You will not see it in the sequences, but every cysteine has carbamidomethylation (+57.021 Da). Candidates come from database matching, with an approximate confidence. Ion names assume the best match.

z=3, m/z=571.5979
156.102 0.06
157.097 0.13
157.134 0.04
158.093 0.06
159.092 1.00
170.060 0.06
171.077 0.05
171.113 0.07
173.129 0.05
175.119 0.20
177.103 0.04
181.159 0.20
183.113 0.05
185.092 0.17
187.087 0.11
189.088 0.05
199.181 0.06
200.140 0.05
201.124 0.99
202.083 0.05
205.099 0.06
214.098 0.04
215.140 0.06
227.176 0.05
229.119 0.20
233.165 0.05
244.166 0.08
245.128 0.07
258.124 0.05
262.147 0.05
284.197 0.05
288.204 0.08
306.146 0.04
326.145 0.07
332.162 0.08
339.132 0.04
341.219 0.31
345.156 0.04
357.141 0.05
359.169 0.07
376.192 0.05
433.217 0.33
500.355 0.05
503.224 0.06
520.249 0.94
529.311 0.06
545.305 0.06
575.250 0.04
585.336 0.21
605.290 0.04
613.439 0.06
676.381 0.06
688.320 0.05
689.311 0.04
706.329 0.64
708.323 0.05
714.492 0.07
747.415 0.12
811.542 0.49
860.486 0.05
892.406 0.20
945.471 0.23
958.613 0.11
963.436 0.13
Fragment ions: y1 = 175.119, y2 = 262.147, y3 = 376.192, y4 = 433.217, y5 = 520.249, y6 = 706.329, y7 = 892.406, y8 = 963.436, b2 = 229.119, y1-NH3 = 158.093, y2-NH3 = 245.128, y3-NH3 = 359.169, y5-NH3 = 503.224, y6-H2O = 688.320, y6-NH3 2+ = 345.156, a2 = 201.124, int. ST-H2O = 171.077, int. GF-CO = 177.103, int. ST = 189.088, int. NS = 202.083, int. GF = 205.099, int. AW = 258.124, int. TGF = 306.146, Imm-W = 159.092
Peptide call: DIESTGFAWWSGNSR (99%)
Modifications: none
Formula: C76H105N21O25
Error: +7.5 ppm
Share of listed intensity explained: 59%
Bonds covered: 9 of 14
Order not fixed by the main ion series: D1-I2, E3-F7

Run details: The protein sample was treated with trypsin for digestion. Instrument for these spectra: Q Exactive.